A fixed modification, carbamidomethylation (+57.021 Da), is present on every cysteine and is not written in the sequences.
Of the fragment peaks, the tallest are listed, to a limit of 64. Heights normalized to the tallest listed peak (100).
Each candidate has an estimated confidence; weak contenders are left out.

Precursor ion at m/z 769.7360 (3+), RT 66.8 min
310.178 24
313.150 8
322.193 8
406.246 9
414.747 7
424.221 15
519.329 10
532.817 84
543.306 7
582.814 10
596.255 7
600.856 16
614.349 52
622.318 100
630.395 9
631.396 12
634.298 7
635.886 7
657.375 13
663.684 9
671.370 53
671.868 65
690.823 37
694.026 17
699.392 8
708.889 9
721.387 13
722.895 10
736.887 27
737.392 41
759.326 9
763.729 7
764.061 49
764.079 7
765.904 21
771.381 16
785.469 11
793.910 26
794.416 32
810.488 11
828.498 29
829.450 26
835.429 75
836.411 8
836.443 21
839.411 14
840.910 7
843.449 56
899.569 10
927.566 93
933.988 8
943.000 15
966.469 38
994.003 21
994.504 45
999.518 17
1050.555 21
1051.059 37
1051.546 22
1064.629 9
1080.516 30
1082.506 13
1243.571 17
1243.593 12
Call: unknown
Precursor neutral mass: 2306.186 Da

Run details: The biological material was derived from Adineta vaga. Recorded for this sample: material: whole animal soluble protein extract. Enzymatic digestion was performed using trypsin. Mass spectrometer used: timsTOF Pro.